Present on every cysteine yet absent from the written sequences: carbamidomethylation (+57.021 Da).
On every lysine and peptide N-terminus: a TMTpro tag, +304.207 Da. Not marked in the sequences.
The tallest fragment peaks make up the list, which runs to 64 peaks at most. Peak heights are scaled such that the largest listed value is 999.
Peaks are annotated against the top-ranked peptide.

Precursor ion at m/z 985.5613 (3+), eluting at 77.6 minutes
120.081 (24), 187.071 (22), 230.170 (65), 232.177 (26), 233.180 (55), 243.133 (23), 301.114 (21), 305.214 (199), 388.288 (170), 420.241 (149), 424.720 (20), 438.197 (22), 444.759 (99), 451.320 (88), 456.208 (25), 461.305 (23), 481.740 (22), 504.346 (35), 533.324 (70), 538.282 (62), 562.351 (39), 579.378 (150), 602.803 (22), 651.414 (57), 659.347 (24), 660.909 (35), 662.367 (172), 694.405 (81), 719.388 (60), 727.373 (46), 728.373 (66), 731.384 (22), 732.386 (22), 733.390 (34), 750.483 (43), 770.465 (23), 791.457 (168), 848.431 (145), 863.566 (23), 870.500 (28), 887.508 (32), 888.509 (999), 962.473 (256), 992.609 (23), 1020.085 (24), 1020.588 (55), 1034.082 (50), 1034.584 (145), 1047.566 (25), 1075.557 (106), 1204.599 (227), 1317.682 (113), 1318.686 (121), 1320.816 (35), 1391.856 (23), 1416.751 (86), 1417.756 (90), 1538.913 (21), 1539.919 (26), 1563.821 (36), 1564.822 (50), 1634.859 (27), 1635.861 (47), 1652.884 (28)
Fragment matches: y1 (451.320), y2 (579.378), y3 (694.405), y4 (791.457), y5 (888.509), y5++ (444.759), y6 (1320.816), y6++ (660.909), y7 (1391.856), y8 (1538.913), b1 (420.241), b2 (533.324), b3 (662.367), b4 (719.388), b5 (848.431), b6 (962.473), b7 (1075.557), b8 (1204.599), b9 (1317.682), b10 (1416.751), b11 (1563.821), b12 (1634.859), b13++ (1034.082), y2-NH3 (562.351), y5-H2O (870.500), a7 (1047.566), EG internal (187.071), LE internal (243.133), GEN internal (301.114), PPDQ internal (438.197), AK internal (504.346), FAK internal (651.414), VFAK internal (750.483), immonium F (120.081), intact tag (305.214), b9 13C (1318.686), b10 13C (1417.756), y8 13C (1539.919), b11 13C (1564.822), b12 13C (1635.861)
Sequence: DLEGENIEIVFAKPPDQK - 99%
PTMs: only the fixed ones | Explained intensity: 79% | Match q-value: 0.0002 | Protein match: Heterogeneous nuclear ribonucleoprotein Q (SYNCRIP, O60506) | Species: Homo sapiens | Stretches of unproven order: none

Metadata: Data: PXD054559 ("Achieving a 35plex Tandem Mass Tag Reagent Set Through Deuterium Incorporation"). The sample comes from Homo sapiens. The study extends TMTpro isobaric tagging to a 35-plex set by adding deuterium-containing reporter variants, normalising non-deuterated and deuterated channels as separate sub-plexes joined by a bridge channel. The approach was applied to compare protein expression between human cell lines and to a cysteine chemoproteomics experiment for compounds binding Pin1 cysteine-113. Sample conditions: material: cells. Cleavage enzyme: trypsin. Frag. method: HCD.